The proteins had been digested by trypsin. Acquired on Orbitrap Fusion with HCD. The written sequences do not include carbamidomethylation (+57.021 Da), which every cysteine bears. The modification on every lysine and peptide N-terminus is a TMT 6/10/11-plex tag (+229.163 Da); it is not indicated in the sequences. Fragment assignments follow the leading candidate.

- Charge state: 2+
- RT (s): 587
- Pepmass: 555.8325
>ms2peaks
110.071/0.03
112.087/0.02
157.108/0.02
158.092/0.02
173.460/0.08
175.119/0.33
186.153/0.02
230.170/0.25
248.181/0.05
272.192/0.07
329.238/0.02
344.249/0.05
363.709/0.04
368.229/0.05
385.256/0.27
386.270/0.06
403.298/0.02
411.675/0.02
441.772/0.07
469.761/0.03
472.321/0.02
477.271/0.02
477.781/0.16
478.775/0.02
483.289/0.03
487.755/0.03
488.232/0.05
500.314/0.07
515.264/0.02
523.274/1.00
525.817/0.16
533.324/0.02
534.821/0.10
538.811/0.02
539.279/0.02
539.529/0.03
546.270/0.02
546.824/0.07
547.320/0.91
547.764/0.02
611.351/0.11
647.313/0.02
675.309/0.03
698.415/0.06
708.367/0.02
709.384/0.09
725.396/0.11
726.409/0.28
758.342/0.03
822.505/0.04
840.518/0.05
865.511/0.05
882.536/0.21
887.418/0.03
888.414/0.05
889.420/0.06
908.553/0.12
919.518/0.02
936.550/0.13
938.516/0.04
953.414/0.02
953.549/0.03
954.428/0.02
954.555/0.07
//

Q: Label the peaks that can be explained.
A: 175.119 [y1], 385.256 [y3], 611.351 [y5], 725.396 [y6], 386.270 [b1], 500.314 [b2], 726.409 [b4], 363.709 [b4^2], 936.550 [b6], 157.108 [y1-H2O], 158.092 [y1-NH3], 368.229 [y3-NH3], 708.367 [y6-NH3], 483.289 [b2-NH3], 709.384 [b4-NH3], 919.518 [b6-NH3], 472.321 [a2], 698.415 [a4], 908.553 [a6], 546.824 [parent-H2O^2], 547.320 [parent-NH3^2], 112.087 [immonium R-NH3], 230.170 [intact tag]

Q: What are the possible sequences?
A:
#1 RNPEPLR: very likely, 90%

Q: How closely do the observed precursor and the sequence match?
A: The m/z should be 555.8327 in theory, so the error is -0.3 ppm.